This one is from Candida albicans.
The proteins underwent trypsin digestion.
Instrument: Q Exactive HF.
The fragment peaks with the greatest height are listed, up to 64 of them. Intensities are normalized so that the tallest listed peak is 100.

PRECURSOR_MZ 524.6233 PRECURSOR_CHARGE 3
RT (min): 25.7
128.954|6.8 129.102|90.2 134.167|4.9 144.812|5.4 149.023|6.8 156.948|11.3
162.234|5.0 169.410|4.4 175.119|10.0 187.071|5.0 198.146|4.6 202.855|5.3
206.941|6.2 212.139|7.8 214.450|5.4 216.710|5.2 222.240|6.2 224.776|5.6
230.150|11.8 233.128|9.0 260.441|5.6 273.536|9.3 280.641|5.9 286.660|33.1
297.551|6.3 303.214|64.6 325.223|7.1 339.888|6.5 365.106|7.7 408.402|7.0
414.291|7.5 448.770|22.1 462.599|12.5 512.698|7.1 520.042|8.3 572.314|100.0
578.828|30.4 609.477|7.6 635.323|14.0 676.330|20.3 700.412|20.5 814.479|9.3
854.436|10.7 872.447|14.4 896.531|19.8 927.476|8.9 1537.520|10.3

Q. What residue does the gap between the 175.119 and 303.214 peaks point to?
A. The spacing comes out at 128.095. That corresponds to lysine (K), residue mass 128.095.

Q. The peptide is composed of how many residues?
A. It contains 14 residues.

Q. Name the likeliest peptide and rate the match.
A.
1. ADTKPYPVKPGDKR, probability 99%

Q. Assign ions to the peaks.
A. 175.119 (y1), 303.214 (y2), 572.314 (y5), 286.660 (y5 2+), 700.412 (y6), 896.531 (y8), 448.770 (y8 2+), 578.828 (y10 2+), 462.599 (y12 3+), 187.071 (b2), 676.330 (b6), 872.447 (b8), 635.323 (b12 2+), 854.436 (b8-H2O), 212.139 (int TK-H2O), 230.150 (int TK), 325.223 (int PVK)